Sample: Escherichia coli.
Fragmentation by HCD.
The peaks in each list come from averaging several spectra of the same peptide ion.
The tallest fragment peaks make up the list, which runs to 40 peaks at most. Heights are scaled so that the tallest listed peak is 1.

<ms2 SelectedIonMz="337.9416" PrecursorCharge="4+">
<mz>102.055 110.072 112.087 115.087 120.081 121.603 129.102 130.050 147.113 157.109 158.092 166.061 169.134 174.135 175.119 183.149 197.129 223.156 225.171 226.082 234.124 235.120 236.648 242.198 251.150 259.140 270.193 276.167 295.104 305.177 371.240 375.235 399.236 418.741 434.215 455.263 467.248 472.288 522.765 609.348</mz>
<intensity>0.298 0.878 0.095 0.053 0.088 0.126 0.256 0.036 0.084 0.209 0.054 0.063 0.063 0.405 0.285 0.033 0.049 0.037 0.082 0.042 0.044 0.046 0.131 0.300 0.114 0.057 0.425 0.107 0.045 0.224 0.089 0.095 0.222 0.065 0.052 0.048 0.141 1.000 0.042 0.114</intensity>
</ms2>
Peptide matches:
1. RIENGGLHPVTR (confidence 99%)
Molecular formula: C57H97N21O17
Backbone bonds with an ion: 8 of 11
Protein match: Phenylalanine--tRNA ligase alpha subunit (pheS, P08312)
Location: 100-111
Protein's organism: Escherichia coli
Explained peaks:
472.288	y4
110.072	immonium H
270.193	b2
242.198	a2
102.055	immonium E
175.119	y1
305.177	y5++
399.236	b3
157.109	y1-H2O
467.248	y9-NH3++
236.648	y4++
251.150	int(LH)
609.348	y5
276.167	y2
375.235	y3
112.087	immonium R-NH3
371.240	a3
418.741	y8++
169.134	int(PV-CO)
259.140	y2-NH3
158.092	y1-NH3
197.129	int(PV)
455.263	y4-NH3
235.120	int(HP)
223.156	int(LH-CO)